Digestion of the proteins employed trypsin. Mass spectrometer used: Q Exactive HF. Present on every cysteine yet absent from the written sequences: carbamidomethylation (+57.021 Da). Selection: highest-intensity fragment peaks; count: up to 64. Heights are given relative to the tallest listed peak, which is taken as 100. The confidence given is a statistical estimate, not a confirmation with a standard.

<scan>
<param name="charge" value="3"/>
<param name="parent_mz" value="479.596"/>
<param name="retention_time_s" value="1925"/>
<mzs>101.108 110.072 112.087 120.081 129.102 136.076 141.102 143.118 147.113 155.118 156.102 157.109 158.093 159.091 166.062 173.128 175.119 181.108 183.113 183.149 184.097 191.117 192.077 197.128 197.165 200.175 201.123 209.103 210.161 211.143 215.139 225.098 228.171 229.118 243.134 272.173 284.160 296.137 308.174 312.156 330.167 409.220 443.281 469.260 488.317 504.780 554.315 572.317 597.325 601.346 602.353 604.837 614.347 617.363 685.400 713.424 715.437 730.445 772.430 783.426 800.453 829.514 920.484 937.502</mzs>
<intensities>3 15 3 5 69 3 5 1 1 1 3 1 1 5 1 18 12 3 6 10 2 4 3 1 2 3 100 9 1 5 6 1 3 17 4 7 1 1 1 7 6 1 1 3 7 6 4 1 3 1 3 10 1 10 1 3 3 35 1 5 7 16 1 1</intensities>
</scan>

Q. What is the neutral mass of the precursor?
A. Applying (m/z − 1.00728) × 3 yields 1435.766 Da.

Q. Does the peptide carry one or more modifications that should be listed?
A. No, none.

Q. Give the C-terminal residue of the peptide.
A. Arginine, R.

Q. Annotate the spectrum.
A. 110.07: imm(H) | 112.09: imm(R-NH3) | 157.11: y1-H2O | 158.09: y1-NH3 | 159.09: imm(W) | 175.12: y1 | 181.11: int(AH-CO) | 197.13: int(LT-H2O) | 201.12: a2 | 209.10: int(AH) | 215.14: int(LT) | 225.10: int(HS) | 229.12: b2 | 272.17: y2 | 296.14: int(AHS) | 308.17: int(VAH) | 312.16: b3-H2O | 330.17: b3 | 409.22: int(TVAH) | 469.26: y7 2+ | 504.78: y8 2+ | 554.32: y9 2+ | 597.33: y4-NH3 | 604.84: y10 2+ | 614.35: y4 | 713.42: y5 | 783.43: y6-NH3 | 800.45: y6 | 920.48: y7-NH3 | 937.50: y7

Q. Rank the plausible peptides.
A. DLTVAHSVWRPR
P(correct): 99%
Probably co-isolated: KVLELSLR [z=2] - 228.17: b2 | 488.32: y4 | 617.36: y5 | 730.45: y6 | 829.51: y7